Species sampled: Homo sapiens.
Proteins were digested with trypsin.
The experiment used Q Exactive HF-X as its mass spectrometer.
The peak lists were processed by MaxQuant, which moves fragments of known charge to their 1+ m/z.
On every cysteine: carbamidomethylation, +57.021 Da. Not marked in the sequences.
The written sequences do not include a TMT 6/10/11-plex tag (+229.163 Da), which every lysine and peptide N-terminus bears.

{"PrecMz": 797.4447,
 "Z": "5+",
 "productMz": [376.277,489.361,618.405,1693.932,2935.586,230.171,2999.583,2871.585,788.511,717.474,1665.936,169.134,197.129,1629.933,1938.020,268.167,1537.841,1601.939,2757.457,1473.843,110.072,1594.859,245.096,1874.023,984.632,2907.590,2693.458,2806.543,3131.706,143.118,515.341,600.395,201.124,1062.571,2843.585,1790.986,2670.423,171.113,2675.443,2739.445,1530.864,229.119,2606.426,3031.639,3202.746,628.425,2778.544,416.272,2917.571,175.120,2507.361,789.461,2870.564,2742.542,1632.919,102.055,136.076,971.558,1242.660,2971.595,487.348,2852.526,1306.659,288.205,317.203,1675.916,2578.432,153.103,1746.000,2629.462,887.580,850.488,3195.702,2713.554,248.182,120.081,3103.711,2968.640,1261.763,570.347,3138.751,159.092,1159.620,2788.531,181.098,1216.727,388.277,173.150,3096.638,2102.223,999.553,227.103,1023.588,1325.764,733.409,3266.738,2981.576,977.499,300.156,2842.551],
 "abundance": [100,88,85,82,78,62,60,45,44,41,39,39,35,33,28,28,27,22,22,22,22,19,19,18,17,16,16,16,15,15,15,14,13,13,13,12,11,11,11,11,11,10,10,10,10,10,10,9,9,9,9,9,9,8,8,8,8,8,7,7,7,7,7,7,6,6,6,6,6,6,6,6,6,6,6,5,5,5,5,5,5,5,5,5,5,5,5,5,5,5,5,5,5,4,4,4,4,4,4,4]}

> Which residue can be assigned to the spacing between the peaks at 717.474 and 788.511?
Difference 71.037, in line with alanine (A) (residue mass 71.037).

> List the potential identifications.
SVVLM(ox)SHLGRPDGVPM(ox)PDKYSLEPVAVELK (98%)

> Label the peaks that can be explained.
102.055 imm(E), 110.072 imm(H), 136.076 imm(Y), 143.118 internal LG-CO, 169.134 internal VP-CO, 171.113 internal LG, 197.129 internal VP, 201.124 internal SL, 227.103 internal EP, 229.119 internal VE, 230.171 cleaved tag, 245.096 internal PM(ox), 268.167 internal PVA, 300.156 internal AVE, 317.203 b1, 376.277 y1, 388.277 a2, 416.272 b2, 487.348 a3, 489.361 y2, 515.341 b3, 570.347 internal PDK, 600.395 y3-H2O, 618.405 y3, 628.425 b4, 717.474 y4, 733.409 internal PDKY, 788.511 y5, 887.580 y6, 971.558 a7, 977.499 internal PM(ox)PDKY, 984.632 y7, 999.553 b7, 1261.763 b10-CH4SO, 1325.764 b10, 1473.843 b12-CH4SO, 1530.864 b13-CH4SO, 1537.841 b12, 1594.859 b13, 1629.933 b14-CH4SO, 1665.936 a14, 1675.916 b14-H2O, 1693.932 b14, 1790.986 b15, 1874.023 b16-CH4SO, 1938.020 b16, 2507.361 b19, 2606.426 b20-CH4SO, 2670.423 b20, 2693.458 b21-CH4SO, 2739.445 b21-H2O, 2757.457 b21, 2806.543 b22-CH4SO, 2842.551 a22, 2852.526 b22-H2O, 2870.564 b22, 2871.585 y22, 2935.586 b23-CH4SO, 2971.595 a23, 2981.576 b23-H2O, 2999.583 b23, 3096.638 b24, 3103.711 y24-H2O, 3131.706 b25-CH4SO, 3195.702 b25, 3202.746 b26-CH4SO, 3266.738 b26

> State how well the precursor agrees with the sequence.
From the calculated m/z, 797.4449, an error of -0.2 ppm follows.

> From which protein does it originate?
Phosphoglycerate kinase 1 (PGK1, P00558), residues 57 to 86.